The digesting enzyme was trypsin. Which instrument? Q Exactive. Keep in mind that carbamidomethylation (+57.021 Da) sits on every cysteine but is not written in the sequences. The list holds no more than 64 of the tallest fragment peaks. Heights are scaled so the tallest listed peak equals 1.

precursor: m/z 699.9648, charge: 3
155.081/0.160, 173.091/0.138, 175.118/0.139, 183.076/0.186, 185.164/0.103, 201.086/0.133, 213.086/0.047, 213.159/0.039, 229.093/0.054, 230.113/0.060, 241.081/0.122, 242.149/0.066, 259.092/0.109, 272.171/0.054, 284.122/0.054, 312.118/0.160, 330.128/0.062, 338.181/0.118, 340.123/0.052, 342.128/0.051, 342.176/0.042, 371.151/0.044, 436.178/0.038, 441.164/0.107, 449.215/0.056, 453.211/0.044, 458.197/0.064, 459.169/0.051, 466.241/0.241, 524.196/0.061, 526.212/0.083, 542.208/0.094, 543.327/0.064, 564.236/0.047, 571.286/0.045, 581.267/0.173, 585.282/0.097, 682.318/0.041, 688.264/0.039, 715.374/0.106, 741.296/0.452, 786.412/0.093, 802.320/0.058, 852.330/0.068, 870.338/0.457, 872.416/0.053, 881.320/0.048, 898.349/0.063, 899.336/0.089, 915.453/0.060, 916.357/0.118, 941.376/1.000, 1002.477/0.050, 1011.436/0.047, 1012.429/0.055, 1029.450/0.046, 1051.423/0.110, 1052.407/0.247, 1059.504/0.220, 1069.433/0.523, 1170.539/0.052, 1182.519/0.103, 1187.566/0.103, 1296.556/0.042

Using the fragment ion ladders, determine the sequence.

The precursor sits at m/z 699.9648 with charge 3+, so the neutral mass is 2096.873 Da.

y ions in order from the C-terminus, measured from water plus a proton (19.018):
y1 175.118: +156.100 = R
y2 338.181: +163.063 = Y
y3 466.241: +128.060 = Q
y4 581.267: +115.026 = D
y5 741.296: +160.029 = C(+57.02)
y6 870.338: +129.042 = E
y7 941.376: +71.038 = A
y8 1069.433: +128.057 = Q
y9 1182.519: +113.086 = L/I
y10 1296.556: +114.037 = N
Going from the last y ion to the whole peptide (MH+): 801.32 = a gap that this step does not resolve

Beginning at a proton (1.007), read the b ions from the N-terminus:
b2 201.086: +200.079 = perhaps A + E (order unknown)
b3 330.128: +129.042 = E
b4 459.169: +129.041 = E
b 802.320: +343.151 = a gap that this step does not resolve
b 916.357: +114.037 = N
b 1029.450: +113.093 = L/I

Combined: {200.079}EE{343.151}NLQAECDQYR. These steps give only the mass of each gap. L is written for L/I.

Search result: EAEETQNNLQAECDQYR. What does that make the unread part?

- EA: calculated 200.080, observed 200.079
- TQN: calculated 343.149, observed 343.151
Peptide mass: 2096.871 Da (calculated).

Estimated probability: 0.99
Fragment annotation: 175.12 y1 | 338.18 y2 | 466.24 y3 | 581.27 y4 | 741.30 y5 | 371.15 y5^2 | 870.34 y6 | 941.38 y7 | 1069.43 y8 | 1182.52 y9 | 1296.56 y10 | 201.09 b2 | 330.13 b3 | 459.17 b4 | 802.32 b7 | 916.36 b8 | 1029.45 b9 | 449.22 y3-NH3 | 564.24 y4-NH3 | 852.33 y6-H2O | 1051.42 y8-H2O | 1052.41 y8-NH3 | 526.21 y8-H2O^2 | 183.08 b2-H2O | 312.12 b3-H2O | 441.16 b4-H2O | 542.21 b5-H2O | 898.35 b8-H2O | 899.34 b8-NH3 | 1011.44 b9-H2O | 1012.43 b9-NH3 | 173.09 a2 | 229.09 int(NN) | 230.11 int(TQ) | 241.08 int(EE-H2O) | 242.15 int(LQ) | 259.09 int(EE) | 342.18 int(NNL) | 458.20 int(TQNN)
Probable second peptide in the scan: VIQGSEAGDTGLPR/2 at m/z 700.36, with 213.16 b2 | 272.17 y2 | 543.33 y5 | 715.37 y7 | 786.41 y8 | 915.45 y9 | 1002.48 y10 | 1059.50 y11 | 1187.57 y12